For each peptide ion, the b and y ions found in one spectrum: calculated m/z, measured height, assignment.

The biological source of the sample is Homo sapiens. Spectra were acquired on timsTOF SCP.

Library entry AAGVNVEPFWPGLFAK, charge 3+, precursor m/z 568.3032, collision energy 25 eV
316.692(999) [y6++],365.218(443) [y3],
512.283(608) [b6],531.792(668) [y9++],
535.324(586) [y5],596.313(789) [y10++],
632.377(360) [y6],641.325(811) [b7],
818.456(443) [y7],885.446(390) [b9]

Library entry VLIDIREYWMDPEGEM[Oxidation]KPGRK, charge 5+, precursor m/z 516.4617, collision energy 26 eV
366.713(999) [y6++],431.234(599) [y7++],
441.271(154) [b4],457.288(396) [y4],
459.745(198) [y8++],501.785(883) [b8++],
524.266(671) [y9++],572.793(864) [y10++],
630.306(680) [y11++],695.826(618) [y12++],
918.483(261) [y8],1047.525(439) [y9]

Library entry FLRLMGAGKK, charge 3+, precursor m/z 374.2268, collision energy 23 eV
296.168(999) [y6++],332.229(496) [y3],
403.266(607) [y4],417.261(616) [b3],
430.760(887) [y8++],460.288(576) [y5],
487.302(743) [y9++],591.328(431) [y6],
661.385(631) [b5],704.412(240) [y7],
789.444(647) [b7]

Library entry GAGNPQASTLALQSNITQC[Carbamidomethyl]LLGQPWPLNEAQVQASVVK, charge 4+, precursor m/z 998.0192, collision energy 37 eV
300.130(370) [b4],345.250(335) [y3],
397.183(421) [b5],432.282(563) [y4],
503.319(436) [y5],525.242(360) [b6],
586.817(806) [y11++],596.279(320) [b7],
631.377(335) [y6],683.311(385) [b8],
691.886(756) [y13++],730.446(162) [y7],
784.358(274) [b9],833.452(999) [y15++],
858.504(380) [y8],897.442(177) [b10],
897.481(385) [y16++],925.992(441) [y17++],
929.541(238) [y9],968.480(350) [b11],
982.534(355) [y18++],1039.076(279) [y19++],
1081.564(152) [b12],1119.091(446) [y20++],
1172.627(183) [y11],1209.622(107) [b13],
1233.644(406) [y22++],1410.697(157) [b15],
1523.781(101) [b16]

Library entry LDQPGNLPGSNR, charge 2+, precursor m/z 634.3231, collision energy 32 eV
289.162(172) [y2],357.177(436) [b3],
376.194(304) [y3],433.215(330) [y4],
511.251(572) [b5],530.268(999) [y5],
625.294(220) [b6],643.352(357) [y6],
738.378(379) [b7],757.395(326) [y7],
814.417(304) [y8],911.469(797) [y9],
1039.528(317) [y10]

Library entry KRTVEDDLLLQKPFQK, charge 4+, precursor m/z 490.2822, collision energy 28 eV
260.150(317) [y4++],275.171(695) [y2],
324.197(591) [y5++],365.198(792) [b6++],
422.240(384) [y3],422.712(743) [b7++],
444.769(871) [y7++],479.254(725) [b8++],
485.319(420) [b4],519.293(591) [y4],
535.796(999) [b9++],592.338(560) [b10++],
614.362(646) [b5],615.366(505) [y10++],
647.388(396) [y5],672.880(566) [y11++],
729.389(262) [b6],775.446(439) [y6],
842.475(621) [b14++],844.416(579) [b7],
888.530(658) [y7],957.500(445) [b8],
1001.614(505) [y8],1070.584(432) [b9]

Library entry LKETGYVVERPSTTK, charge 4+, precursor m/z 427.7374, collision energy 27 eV
248.160(735) [y2],409.722(999) [y7++],
459.256(505) [y8++],669.357(552) [y12++],
692.361(400) [b6],818.437(235) [y7],
917.505(188) [y8]

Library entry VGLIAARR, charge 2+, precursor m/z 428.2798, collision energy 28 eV
270.181(477) [b3],331.220(312) [y2],
383.265(516) [b4],402.257(350) [y3],
454.302(445) [b5],473.294(999) [y4],
525.340(496) [b6],586.378(293) [y5],
681.441(592) [b7],699.462(458) [y6],
756.484(865) [y7]

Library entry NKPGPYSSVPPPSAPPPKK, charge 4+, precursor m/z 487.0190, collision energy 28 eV
275.208(370) [y2],283.687(316) [y5++],
340.198(123) [b3],372.261(416) [y3],
372.687(403) [b7++],397.219(639) [b4],
411.248(809) [y8++],416.203(323) [b8++],
459.774(999) [y9++],469.313(846) [y4],
494.272(340) [b5],508.300(713) [y10++],
562.790(296) [b11++],566.366(796) [y5],
637.403(236) [y6],657.336(276) [b6],
724.435(220) [y7],744.367(280) [b7],
821.488(549) [y8],831.400(629) [b8],
918.541(30) [y9],930.468(40) [b9]

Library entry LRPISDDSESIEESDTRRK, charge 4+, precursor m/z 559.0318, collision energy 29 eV
284.184(980) [b5++],442.727(872) [b8++],
480.329(840) [b4],510.757(681) [y8++],
560.363(630) [y4],567.299(999) [y9++],
610.815(458) [y10++],675.336(744) [y11++],
682.388(395) [b6],776.366(465) [y13++],
797.415(503) [b7],884.447(560) [b8]